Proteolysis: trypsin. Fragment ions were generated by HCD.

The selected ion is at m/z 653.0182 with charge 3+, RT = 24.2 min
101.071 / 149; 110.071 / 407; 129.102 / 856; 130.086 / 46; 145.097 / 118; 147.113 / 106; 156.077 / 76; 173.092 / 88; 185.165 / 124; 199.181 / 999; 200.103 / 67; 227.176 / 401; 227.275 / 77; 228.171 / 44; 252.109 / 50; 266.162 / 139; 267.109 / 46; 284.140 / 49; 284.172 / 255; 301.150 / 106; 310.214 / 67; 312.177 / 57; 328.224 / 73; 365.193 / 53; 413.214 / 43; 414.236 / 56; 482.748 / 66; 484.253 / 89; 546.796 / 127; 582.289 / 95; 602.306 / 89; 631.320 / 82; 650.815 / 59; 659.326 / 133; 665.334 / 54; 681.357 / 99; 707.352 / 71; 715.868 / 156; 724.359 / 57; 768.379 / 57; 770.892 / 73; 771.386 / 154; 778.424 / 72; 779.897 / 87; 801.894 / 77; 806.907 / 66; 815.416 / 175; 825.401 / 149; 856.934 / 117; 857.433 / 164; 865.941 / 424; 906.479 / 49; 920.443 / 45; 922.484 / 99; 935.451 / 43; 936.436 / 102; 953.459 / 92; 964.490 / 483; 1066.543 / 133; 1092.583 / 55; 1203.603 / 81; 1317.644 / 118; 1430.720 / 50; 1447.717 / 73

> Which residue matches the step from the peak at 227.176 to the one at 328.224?
A difference of 101.048 is observed; it matches threonine (T), residue mass 101.048.

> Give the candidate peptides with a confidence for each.
LLTAQINHLQGHFAEHK
Match confidence: confident, 99%

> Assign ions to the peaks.
199.18 a2
129.10 y1-18
865.94 y15(2+)
110.07 imm H
227.18 b2
284.17 y2
815.42 y14(2+)
857.43 y15-17(2+)
715.87 y12(2+)
771.39 y13-17(2+)
825.40 y7
101.07 imm Q
266.16 y2-18
659.33 y11(2+)
1066.54 y9
145.10 int(TA-28)
1317.64 y11
856.93 y15-18(2+)
301.15 int(TAQ)
147.11 y1
936.44 y8-17
922.48 y16(2+)
953.46 y8
484.25 y4
602.31 y10(2+)
173.09 int(TA)
779.90 y13(2+)
631.32 y5
1203.60 y10
770.89 y13-18(2+)
328.22 b3
707.35 y12-17(2+)
200.10 int(AQ)
310.21 b3-18
806.91 y14-17(2+)
650.82 y11-17(2+)
768.38 y6
414.24 int(LTAQ)
365.19 int(INH)
252.11 int(NH)
1430.72 y12
267.11 int(EH)
130.09 y1-17
413.21 y3
935.45 y8-18

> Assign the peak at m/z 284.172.
m/z 284.172: y2, the last 2 residues (HK), charge 1+.

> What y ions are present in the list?
y1, y2, y3, y4, y5, y6, y7, y8, y9, y10, y11, y12, y13, y14, y15 and y16.

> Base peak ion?
What appears at m/z 199.181 is a2, namely the first 2 residues (LL), charge 1+, minus CO.

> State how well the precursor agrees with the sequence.
A theoretical m/z of 653.0183 puts the error at -0.1 ppm.